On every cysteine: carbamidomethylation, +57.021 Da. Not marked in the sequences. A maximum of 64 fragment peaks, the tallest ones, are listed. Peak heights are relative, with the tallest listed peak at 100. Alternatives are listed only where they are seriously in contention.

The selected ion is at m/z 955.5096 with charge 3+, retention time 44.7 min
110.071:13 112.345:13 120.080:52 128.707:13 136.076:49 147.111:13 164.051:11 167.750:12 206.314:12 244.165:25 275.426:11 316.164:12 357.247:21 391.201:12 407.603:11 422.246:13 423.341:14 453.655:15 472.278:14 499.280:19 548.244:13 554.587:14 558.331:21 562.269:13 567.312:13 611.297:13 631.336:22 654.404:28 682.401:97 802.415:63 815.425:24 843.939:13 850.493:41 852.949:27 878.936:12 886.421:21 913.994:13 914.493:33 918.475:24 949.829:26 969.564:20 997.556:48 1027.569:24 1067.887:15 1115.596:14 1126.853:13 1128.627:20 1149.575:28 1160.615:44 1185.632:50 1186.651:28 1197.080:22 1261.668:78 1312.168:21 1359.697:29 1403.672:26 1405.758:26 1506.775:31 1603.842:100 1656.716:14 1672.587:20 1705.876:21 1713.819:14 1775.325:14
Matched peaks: 120.080 imm(F), 136.076 imm(Y), 147.111 y1, 316.164 PAF internal, 357.247 y3, 499.280 b11^2, 558.331 y6, 631.336 b13^2, 654.404 a8, 682.401 b8, 802.415 y16^2, 815.425 y8, 843.939 y17-H2O^2, 850.493 b10, 852.949 y17^2, 914.493 y9, 949.829 precursor-NH3^3, 969.564 a11, 997.556 b11, 1027.569 y10, 1128.627 y11, 1160.615 b12, 1185.632 y12, 1261.668 b13, 1359.697 b28^2, 1405.758 y14, 1506.775 y15, 1603.842 y16
Shortlist:
* IRAGGAGVPAFYTPTGYGTLVQEGGSPIK - 90%
Molecular formula: C130H202N34O39
Explained intensity: 64%
Cleavages seen: 15 of 28
Taxon: Homo sapiens

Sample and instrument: The sample was taken from Homo sapiens. Digested with trypsin. The fragments were produced by HCD.